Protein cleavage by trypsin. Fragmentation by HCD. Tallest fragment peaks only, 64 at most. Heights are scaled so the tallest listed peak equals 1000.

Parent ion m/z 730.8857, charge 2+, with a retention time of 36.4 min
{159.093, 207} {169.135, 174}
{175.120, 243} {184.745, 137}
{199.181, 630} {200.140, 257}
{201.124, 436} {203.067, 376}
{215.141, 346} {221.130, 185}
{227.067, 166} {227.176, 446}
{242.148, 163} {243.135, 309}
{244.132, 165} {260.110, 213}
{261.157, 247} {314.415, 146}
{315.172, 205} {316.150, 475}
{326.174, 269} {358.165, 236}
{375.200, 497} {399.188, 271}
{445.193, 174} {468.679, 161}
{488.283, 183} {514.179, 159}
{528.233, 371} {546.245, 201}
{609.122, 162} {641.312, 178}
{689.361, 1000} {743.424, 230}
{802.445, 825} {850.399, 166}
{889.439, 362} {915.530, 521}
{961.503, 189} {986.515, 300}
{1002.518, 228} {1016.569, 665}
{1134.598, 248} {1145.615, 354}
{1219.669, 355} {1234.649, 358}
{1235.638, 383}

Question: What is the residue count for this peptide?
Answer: Residue count: 13.

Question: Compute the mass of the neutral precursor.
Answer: Computed: 1459.757 Da. Method: (m/z − 1.00728) × 2.

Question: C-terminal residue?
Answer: K, that is, lysine.

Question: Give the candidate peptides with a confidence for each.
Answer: SDLETLLSNLNNK
Estimated probability: 0.99

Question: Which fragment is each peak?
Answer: 261.157 y2, 375.200 y3, 488.283 y4, 689.361 y6, 802.445 y7, 915.530 y8, 1016.569 y9, 1145.615 y10, 203.067 b2, 316.150 b3, 445.193 b4, 546.245 b5, 244.132 y2-NH3, 528.233 b5-H2O, 641.312 b6-H2O, 199.181 int. LL-CO, 201.124 int. LS, 215.141 int. TL, 227.176 int. LL, 243.135 int. LE, 358.165 int. DLE

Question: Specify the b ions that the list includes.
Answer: b2, b3, b4 and b5.

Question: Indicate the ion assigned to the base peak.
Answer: m/z: 689.361 | Ion: y6 | Description: the last 6 residues (SNLNNK), charge 1+